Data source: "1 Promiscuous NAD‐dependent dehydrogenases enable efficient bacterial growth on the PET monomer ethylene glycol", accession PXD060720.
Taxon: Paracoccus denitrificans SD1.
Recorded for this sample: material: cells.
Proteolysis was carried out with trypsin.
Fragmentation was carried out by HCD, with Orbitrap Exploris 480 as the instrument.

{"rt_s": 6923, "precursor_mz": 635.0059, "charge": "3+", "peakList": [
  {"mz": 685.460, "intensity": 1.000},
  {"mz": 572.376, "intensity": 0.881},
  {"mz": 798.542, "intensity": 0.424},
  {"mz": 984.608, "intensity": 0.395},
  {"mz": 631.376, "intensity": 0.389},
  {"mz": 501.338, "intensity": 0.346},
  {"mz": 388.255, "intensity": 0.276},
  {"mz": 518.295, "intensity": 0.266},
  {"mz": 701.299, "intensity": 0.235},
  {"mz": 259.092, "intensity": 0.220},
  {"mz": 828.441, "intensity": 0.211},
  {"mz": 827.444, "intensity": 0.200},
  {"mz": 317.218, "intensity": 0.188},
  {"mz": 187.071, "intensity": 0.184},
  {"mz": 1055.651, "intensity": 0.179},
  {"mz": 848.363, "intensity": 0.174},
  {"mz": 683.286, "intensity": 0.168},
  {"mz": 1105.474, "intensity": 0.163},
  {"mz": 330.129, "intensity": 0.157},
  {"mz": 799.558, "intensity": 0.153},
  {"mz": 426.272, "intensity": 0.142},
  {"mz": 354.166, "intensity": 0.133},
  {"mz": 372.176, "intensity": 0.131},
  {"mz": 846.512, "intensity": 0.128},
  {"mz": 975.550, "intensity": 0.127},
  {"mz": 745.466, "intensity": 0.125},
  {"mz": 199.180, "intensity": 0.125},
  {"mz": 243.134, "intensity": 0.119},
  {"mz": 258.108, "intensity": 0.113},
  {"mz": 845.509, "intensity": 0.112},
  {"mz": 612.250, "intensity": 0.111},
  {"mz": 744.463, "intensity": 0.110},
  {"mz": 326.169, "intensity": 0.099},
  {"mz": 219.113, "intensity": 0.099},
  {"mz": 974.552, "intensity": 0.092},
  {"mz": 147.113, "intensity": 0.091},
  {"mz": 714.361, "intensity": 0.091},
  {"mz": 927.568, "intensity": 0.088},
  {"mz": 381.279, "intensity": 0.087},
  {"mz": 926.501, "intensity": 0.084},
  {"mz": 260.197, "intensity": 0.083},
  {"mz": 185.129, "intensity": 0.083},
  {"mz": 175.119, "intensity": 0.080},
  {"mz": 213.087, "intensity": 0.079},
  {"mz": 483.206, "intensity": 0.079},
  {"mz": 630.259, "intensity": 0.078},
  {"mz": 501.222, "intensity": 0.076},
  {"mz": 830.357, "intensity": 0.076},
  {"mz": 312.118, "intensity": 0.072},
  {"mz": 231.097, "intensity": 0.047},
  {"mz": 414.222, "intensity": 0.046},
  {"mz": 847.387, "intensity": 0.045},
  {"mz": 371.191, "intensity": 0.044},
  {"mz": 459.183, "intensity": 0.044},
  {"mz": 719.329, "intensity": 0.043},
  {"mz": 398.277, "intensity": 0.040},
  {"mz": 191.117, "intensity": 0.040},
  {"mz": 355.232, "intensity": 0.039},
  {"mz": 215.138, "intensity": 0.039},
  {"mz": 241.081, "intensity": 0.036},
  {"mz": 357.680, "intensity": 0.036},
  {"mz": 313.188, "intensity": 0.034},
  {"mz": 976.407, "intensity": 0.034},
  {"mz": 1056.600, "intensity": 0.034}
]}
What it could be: {"EEIEEAFAGEIIALAGLK": 0.99}
Mods: none
Molecular formula: C86H139N19O29
Theoretical neutral mass: 1901.9986 Da
Intensity explained: 68%
Cleavages seen: 15 of 17
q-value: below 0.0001
Neutral mass: 1901.996 Da
Assignments: 147.113 [y_1+]; 260.197 [y_2+]; 317.218 [y_3+]; 388.255 [y_4+]; 501.338 [y_5+]; 572.376 [y_6+]; 685.460 [y_7+]; 798.542 [y_8+]; 984.608 [y_10+]; 1055.651 [y_11+]; 259.092 [b_2+]; 372.176 [b_3+]; 501.222 [b_4+]; 630.259 [b_5+]; 701.299 [b_6+]; 848.363 [b_7+]; 1105.474 [b_10+]; 241.081 [b_2-H2O+]; 354.166 [b_3-H2O+]; 483.206 [b_4-H2O+]; 612.250 [b_5-H2O+]; 683.286 [b_6-H2O+]; 830.357 [b_7-H2O+]; 231.097 [a_2+]; 185.129 [IA internal]; 187.071 [GE internal]; 191.117 [AF-CO internal]; 215.138 [EI-CO internal]; 219.113 [AF internal]; 243.134 [EI internal]; 258.108 [AGE internal]; 312.118 [EEA-H2O internal]; 313.188 [ALAG internal]; 330.129 [EEA internal]; 355.232 [LAGL internal]; 371.191 [AGEI internal]